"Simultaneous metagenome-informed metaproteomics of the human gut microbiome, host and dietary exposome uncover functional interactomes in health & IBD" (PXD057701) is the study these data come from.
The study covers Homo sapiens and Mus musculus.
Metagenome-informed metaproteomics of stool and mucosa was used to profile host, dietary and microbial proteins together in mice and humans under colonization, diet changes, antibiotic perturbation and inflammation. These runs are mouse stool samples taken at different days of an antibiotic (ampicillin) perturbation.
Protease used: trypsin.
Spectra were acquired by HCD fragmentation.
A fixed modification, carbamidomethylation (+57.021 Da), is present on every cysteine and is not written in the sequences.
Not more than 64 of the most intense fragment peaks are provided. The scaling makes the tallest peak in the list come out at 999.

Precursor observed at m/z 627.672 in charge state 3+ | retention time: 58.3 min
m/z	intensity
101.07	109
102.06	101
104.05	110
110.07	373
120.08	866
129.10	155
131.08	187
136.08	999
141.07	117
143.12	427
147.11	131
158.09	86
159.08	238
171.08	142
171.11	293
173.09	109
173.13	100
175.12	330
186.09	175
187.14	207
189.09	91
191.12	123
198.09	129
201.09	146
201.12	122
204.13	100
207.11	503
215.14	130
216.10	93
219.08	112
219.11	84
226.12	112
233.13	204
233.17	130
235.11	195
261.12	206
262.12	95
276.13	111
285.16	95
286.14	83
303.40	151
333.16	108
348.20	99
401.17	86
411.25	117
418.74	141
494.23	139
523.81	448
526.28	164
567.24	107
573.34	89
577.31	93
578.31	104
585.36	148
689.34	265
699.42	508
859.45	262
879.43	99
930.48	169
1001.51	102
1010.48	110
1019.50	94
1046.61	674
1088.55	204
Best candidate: ASGTSFNAVPLHPNTVLR
Match confidence: 90%
Modifications: none
Molecular formula: C83H133N25O25
Calculated monoisotopic mass: 1879.9904 Da
Backbone bonds with an ion: 7 of 17
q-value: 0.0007
Protein: Zymogen granule membrane protein 16 (Zg16, Q8K0C5)
Neutral mass: 1879.994 Da
Order not shown by the fragments: A1-S2, T4-A8, P10-L11, P13-L17
Fragment assignments: 175.12 [y1], 699.42 [y6], 418.74 [y7++], 1046.61 [y9], 523.81 [y9++], 573.34 [y10++], 159.08 [b2], 216.10 [b3], 158.09 [y1-NH3], 141.07 [b2-H2O], 198.09 [b3-H2O], 131.08 [a2], 285.16 [internal NAV], 333.16 [internal FNA], 348.20 [internal PLH], 110.07 [immonium H], 120.08 [immonium F]